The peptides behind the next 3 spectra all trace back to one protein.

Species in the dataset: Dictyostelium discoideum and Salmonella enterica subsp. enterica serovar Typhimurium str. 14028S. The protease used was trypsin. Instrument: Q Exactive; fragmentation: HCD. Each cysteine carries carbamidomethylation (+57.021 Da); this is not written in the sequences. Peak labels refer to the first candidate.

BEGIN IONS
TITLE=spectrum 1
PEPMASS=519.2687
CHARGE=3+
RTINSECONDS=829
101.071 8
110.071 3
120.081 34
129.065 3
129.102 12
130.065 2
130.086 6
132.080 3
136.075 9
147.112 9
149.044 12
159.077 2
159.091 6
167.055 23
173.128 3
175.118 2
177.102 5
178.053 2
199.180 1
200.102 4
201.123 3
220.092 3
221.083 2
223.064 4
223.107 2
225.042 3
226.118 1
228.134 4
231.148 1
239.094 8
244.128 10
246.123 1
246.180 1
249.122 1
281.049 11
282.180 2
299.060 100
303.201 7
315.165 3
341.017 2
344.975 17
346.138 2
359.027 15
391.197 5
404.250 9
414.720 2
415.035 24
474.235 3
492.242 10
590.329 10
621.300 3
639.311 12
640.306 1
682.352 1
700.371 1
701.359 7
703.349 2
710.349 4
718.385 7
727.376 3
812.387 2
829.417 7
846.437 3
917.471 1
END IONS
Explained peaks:
mz,ion
101.071,imm. Q
120.081,imm. F
129.102,y1-H2O
130.086,y1-NH3
147.112,y1
159.091,imm. W
226.118,b2-H2O
244.128,b2
246.180,y2
303.201,y3
404.250,y4
414.720,y7-H2O(2+)
474.235,b4-H2O
492.242,b4
590.329,y5
621.300,b5-H2O
639.311,b5
682.352,a6
700.371,y6-H2O
701.359,y6-NH3
710.349,b6
718.385,y6
829.417,y7-NH3
846.437,y7
917.471,y8
Peptide matches:
- KDTFFAQQWTGVK (confidence 0.98)

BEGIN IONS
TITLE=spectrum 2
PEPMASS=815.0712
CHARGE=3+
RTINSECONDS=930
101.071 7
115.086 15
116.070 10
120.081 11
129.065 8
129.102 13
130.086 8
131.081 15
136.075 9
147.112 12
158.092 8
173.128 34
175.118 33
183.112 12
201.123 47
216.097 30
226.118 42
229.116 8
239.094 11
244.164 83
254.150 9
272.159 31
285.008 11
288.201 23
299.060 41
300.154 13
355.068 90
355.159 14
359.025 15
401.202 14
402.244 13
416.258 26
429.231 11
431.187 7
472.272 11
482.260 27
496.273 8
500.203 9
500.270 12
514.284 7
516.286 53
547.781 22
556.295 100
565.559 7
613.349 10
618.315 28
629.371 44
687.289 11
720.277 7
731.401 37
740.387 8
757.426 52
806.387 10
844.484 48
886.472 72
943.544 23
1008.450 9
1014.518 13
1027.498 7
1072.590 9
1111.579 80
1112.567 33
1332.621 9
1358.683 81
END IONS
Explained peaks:
mz,ion
101.071,imm. Q
158.092,y1-NH3
173.128,a2
175.118,y1
183.112,b2-H2O
201.123,b2
216.097,int SQ
226.118,int PQ
229.116,int LD
254.150,int AIS-H2O
272.159,int AIS
288.201,y2
300.154,int LDA
355.159,int PQE
401.202,int TLDA
402.244,y3
429.231,b4
431.187,int SQNT
472.272,a5
482.260,b5-H2O
500.270,b5
516.286,y4
547.781,y9-NH3(2+)
556.295,y9(2+)
613.349,b6
629.371,y5
757.426,y6
886.472,y7
1014.518,y8
1111.579,y9
1332.621,b13
Peptide matches:
- VTLDAISQNTSSDPQEQLNNIR (confidence 0.99)

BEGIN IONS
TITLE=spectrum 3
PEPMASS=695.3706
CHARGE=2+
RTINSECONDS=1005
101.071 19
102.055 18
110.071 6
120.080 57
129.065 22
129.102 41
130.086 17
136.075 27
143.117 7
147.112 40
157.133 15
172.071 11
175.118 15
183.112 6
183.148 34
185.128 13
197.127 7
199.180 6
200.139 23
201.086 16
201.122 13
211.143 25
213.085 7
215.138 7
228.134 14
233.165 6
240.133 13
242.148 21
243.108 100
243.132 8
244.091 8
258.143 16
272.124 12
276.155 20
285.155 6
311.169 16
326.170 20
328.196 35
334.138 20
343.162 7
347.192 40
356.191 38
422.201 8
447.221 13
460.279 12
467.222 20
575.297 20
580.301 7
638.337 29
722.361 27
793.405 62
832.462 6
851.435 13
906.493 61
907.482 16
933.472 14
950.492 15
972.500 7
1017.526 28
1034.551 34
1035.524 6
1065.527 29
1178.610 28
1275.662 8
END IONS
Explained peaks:
mz,ion
101.071,a2
102.055,imm. E
120.080,imm. F
129.065,b2
129.102,y1-H2O
130.086,y1-NH3
147.112,y1
157.133,int LA-CO
172.071,int GN
185.128,int LA
200.139,int NL-CO
201.086,int AE
228.134,int NL
242.148,int LQ
243.108,b3
258.143,y2-H2O
276.155,y2
285.155,int GNL
328.196,a4
334.138,int AFD
347.192,y3
356.191,b4
447.221,int LAFD
460.279,y4
467.222,b5-NH3
575.297,y5
580.301,b6-NH3
722.361,y6
793.405,y7
906.493,y8
1017.526,y9-NH3
1034.551,y9
Peptide matches:
- AGNLQLAFDIAEK (confidence 0.99)

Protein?
Alpha-actinin A (abpA, P05095, Dictyostelium discoideum).

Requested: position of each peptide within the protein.
AGNLQLAFDIAEK (194-206), KDTFFAQQWTGVK (468-480), VTLDAISQNTSSDPQEQLNNIR (634-655).

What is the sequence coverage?
Out of 861 residues, 48; that is 6%.